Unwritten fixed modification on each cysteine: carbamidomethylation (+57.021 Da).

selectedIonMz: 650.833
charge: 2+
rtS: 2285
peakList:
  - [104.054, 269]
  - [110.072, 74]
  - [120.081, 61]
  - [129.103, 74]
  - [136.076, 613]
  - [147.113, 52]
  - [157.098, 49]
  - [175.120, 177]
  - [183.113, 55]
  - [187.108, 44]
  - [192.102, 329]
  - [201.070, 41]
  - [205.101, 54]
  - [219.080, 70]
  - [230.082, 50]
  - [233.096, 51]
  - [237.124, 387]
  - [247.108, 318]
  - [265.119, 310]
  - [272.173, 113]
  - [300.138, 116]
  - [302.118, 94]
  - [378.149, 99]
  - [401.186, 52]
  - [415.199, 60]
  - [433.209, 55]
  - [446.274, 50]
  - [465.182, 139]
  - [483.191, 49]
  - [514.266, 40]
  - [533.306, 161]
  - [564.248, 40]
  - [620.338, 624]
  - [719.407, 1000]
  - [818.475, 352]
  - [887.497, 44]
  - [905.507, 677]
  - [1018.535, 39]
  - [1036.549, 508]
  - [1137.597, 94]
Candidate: YTMSVVSSSALR (99%)
Mods: none
Formula: C55H93N15O19S
Calculated monoisotopic mass: 1299.6493 Da
Bond coverage: 9 of 11
Source protein: Phosphoglycolate phosphatase (FUG_LOCUS89395, A0A4U9EVJ6)
Neutral mass: 1299.651 Da
Order not fixed by the main ion series: S9-L11
Matched peaks: 175.12 is y1, 446.27 is y4, 533.31 is y5, 620.34 is y6, 719.41 is y7, 818.48 is y8, 905.51 is y9, 1036.55 is y10, 1137.60 is y11, 265.12 is b2, 483.19 is b4, 887.50 is y9-H2O, 1018.54 is y10-H2O, 247.11 is b2-H2O, 378.15 is b3-H2O, 465.18 is b4-H2O, 564.25 is b5-H2O, 237.12 is a2, 187.11 is internal SV, 201.07 is internal MS-H2O, 205.10 is internal TM-CO, 219.08 is internal MS, 233.10 is internal TM, 104.05 is M immonium, 136.08 is Y immonium

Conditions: This one is from Fusarium graminearum. Sample details: extract: stress granule-enriched fraction. The peptides come from proteins digested with trypsin. Source instrument: Q Exactive.